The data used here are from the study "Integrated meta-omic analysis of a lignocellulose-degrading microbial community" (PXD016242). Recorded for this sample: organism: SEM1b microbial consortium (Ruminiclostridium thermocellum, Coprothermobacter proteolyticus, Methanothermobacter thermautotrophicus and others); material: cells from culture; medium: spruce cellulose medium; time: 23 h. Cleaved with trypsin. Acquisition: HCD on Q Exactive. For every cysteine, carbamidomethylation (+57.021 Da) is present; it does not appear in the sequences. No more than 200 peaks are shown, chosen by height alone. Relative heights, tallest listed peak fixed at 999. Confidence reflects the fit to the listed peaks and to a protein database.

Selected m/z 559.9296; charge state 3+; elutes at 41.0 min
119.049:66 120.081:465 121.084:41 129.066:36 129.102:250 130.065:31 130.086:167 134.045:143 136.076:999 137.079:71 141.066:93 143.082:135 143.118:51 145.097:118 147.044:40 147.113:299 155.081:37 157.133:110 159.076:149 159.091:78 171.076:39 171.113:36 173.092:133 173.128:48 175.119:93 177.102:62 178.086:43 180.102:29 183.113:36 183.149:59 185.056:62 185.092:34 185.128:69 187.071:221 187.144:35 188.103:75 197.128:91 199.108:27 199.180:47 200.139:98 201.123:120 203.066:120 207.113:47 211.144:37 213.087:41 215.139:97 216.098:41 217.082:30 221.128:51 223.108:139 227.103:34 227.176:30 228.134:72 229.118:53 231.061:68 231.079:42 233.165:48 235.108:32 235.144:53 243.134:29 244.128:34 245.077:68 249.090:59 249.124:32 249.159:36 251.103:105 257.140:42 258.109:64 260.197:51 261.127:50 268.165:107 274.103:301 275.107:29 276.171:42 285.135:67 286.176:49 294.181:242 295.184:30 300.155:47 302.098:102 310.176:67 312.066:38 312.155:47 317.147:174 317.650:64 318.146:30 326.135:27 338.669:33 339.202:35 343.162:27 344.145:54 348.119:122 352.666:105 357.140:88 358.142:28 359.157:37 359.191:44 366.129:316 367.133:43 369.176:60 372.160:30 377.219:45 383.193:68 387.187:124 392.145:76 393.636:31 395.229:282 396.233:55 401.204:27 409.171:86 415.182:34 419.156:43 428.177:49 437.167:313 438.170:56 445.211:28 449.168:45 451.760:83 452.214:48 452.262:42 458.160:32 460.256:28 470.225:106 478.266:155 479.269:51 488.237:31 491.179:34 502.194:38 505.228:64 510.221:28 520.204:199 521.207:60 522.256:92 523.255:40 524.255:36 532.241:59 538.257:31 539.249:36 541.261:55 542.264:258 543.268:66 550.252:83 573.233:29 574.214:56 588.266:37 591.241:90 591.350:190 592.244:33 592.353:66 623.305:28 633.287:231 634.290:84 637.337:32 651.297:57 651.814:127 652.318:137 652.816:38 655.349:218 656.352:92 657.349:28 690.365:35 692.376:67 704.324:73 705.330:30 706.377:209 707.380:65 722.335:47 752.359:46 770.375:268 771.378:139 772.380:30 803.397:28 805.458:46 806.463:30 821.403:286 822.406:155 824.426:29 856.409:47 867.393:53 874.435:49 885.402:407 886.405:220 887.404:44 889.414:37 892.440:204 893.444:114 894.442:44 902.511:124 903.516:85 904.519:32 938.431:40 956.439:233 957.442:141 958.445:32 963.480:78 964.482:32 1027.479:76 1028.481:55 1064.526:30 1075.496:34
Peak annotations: [(147.113, "y1 +K"), (294.181, "y2 +F"), (395.229, "y3 +T"), (542.264, "y4 +M[Oxidation]"), (655.349, "y5 +L"), (770.375, "y6 +D"), (885.402, "y7 +D"), (956.439, "y8 +A"), (1027.479, "y9 +A"), (251.103, "b2 +YS"), (366.129, "b3 +D"), (437.167, "b4 +A"), (550.252, "b5 +L"), (651.297, "b6 +T"), (722.335, "b7 +A"), (129.102, "y1-H2O"), (130.086, "y1-NH3"), (276.171, "y2-H2O"), (377.219, "y3-H2O"), (478.266, "y4-CH4SO"), (524.255, "y4-H2O"), (591.350, "y5-CH4SO"), (637.337, "y5-H2O"), (706.377, "y6-CH4SO"), (752.359, "y6-H2O"), (821.403, "y7-CH4SO"), (867.393, "y7-H2O"), (892.440, "y8-CH4SO"), (938.431, "y8-H2O"), (963.480, "y9-CH4SO"), (1064.526, "y10-CH4SO"), (348.119, "b3-H2O"), (419.156, "b4-H2O"), (532.241, "b5-H2O"), (633.287, "b6-H2O"), (704.324, "b7-H2O"), (223.108, "a2"), (409.171, "a4"), (522.256, "a5"), (623.305, "a6"), (143.082, "internal AA"), (145.097, "internal TA-CO"), (155.081, "internal TA-H2O"), (157.133, "internal AL-CO"), (159.076, "internal DA-CO"), (173.092, "internal TA"), (185.056, "internal SD-H2O"), (185.128, "internal AL"), (187.071, "internal DA"), (187.144, "internal LT-CO"), (197.128, "internal LT-H2O"), (201.123, "internal DL-CO"), (203.066, "internal SD"), (215.139, "internal LT"), (221.128, "internal TF-CO"), (229.118, "internal DL"), (231.061, "internal DD"), (231.079, "internal M[Oxidation]T-H2O"), (244.128, "internal TAA"), (249.090, "internal M[Oxidation]T"), (249.124, "internal TF"), (258.109, "internal AAD"), (261.127, "internal LM[Oxidation]"), (268.165, "internal ALT-H2O"), (274.103, "internal SDA"), (286.176, "internal ALT"), (300.155, "internal DAL"), (302.098, "internal ADD"), (344.145, "internal DDL"), (359.157, "internal TAAD"), (387.187, "internal SDAL"), (401.204, "internal DALT"), (415.182, "internal ADDL"), (491.179, "internal DDLM[Oxidation]"), (120.081, "immonium F"), (136.076, "immonium Y"), (121.084, "immonium F M+1"), (137.079, "immonium Y M+1"), (275.107, "internal SDA M+1"), (295.184, "y2 M+1"), (367.133, "b3 M+1"), (396.233, "y3 M+1"), (438.170, "b4 M+1"), (479.269, "y4-CH4SO M+1"), (523.255, "a5 M+1"), (543.268, "y4 M+1"), (592.353, "y5-CH4SO M+1"), (634.290, "b6-H2O M+1"), (656.352, "y5 M+1"), (657.349, "y5 M+2"), (705.330, "b7-H2O M+1"), (707.380, "y6-CH4SO M+1"), (771.378, "y6 M+1"), (772.380, "y6 M+2"), (822.406, "y7-CH4SO M+1"), (886.405, "y7 M+1"), (887.404, "y7 M+2"), (893.444, "y8-CH4SO M+1"), (894.442, "y8-CH4SO M+2"), (957.442, "y8 M+1"), (958.445, "y8 M+2"), (964.482, "y9-CH4SO M+1"), (1028.481, "y9 M+1")]
Peptide call: YSDALTAADDLM[Oxidation]TFK (confidence 0.99)
Molecular formula: C73H112N16O27S
Monoisotopic mass: 1676.7604 Da
Mass error: +3.9 ppm
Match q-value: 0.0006
From protein: Glutamine synthetase (Cthe_0202, A3DBW4)
Residues: 201-215
Neutral mass: 1676.767 Da